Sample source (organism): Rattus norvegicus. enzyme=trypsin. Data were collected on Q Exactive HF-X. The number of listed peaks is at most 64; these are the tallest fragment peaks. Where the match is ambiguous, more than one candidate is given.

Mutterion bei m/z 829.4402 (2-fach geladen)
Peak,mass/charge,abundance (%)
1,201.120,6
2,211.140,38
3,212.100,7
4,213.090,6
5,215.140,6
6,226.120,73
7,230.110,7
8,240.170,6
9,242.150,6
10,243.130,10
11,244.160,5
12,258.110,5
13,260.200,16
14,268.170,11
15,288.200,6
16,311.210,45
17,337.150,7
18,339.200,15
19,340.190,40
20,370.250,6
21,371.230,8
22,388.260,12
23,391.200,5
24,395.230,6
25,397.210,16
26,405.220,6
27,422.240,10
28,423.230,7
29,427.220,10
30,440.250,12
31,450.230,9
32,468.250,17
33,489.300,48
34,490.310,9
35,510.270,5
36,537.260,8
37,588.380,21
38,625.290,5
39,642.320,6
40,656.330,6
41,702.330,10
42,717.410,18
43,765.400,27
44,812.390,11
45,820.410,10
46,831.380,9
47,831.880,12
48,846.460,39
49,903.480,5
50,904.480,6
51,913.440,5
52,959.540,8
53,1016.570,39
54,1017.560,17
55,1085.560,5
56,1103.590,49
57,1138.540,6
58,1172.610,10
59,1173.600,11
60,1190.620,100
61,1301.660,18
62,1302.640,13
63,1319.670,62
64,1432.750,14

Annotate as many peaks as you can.
260.200 = y2, 388.260 = y3, 489.300 = y4, 588.380 = y5, 717.410 = y6, 846.460 = y7, 959.540 = y8, 1016.570 = y9, 1103.590 = y10, 1190.620 = y11, 1319.670 = y12, 1432.750 = y13, 765.400 = y14^2+, 226.120 = b3, 339.200 = b4, 468.250 = b5, 642.320 = b7, 371.230 = y3-17, 1172.610 = y11-18, 1173.600 = y11-17, 1301.660 = y12-18, 1302.640 = y12-17, 450.230 = b5-18, 537.260 = b6-18, 311.210 = a4, 440.250 = a5, 242.150 = internal-QL, 340.190 = internal-PLE, 397.210 = internal-GPLE, 427.220 = internal-PLES

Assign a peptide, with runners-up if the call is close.
AGPLESSGIEEVTQLK
Match probability: 0.99

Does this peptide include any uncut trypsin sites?
Zero missed sites.

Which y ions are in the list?
y2, y3, y4, y5, y6, y7, y8, y9, y10, y11, y12, y13 and y14.